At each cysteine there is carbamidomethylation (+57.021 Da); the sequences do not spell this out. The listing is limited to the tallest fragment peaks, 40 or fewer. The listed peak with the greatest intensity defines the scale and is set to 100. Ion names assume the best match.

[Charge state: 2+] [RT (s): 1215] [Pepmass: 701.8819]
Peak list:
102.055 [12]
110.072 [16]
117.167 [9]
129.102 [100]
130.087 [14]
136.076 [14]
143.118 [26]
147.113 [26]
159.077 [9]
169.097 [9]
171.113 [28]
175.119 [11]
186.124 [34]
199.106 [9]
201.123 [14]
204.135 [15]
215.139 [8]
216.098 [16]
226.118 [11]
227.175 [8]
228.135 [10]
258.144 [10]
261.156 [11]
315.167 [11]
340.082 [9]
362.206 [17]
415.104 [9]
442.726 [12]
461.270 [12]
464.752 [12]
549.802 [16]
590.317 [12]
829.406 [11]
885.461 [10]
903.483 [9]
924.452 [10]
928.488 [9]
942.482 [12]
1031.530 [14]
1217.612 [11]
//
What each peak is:
| m/z | ion |
|---|---|
| 147.11 | y1 +K |
| 261.16 | y2 +N |
| 362.21 | y3 +T |
| 461.27 | y4 +V |
| 590.32 | y5 +E |
| 903.48 | y8 +EAL |
| 1031.53 | y9 +Q |
| 186.12 | b2 +GK |
| 315.17 | b6(2+) |
| 942.48 | b9 +ALE |
| 129.10 | y1-18 |
| 130.09 | y1-17 |
| 885.46 | y8-18 |
| 169.10 | b2-17 |
| 102.06 | imm(E) |
Rank 1: GKSVQEALEVTNK (high, 99%)
Modified residues: none; Chemical formula: C59H103N17O22; Bond coverage: 9 of 12; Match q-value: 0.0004; Precursor neutral mass: 1401.749 Da; Order not fixed by the main ion series: G1-K2, S3-V4, A7-L8

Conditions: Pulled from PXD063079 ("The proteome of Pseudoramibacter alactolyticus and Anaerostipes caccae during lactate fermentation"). The study covers Anaerostipes caccae and Pseudoramibacter alactolyticus. Sample conditions: material: cells; time: mid-exponential phase. The sample was digested using trypsin. Recorded with HCD fragmentation (instrument: Q Exactive).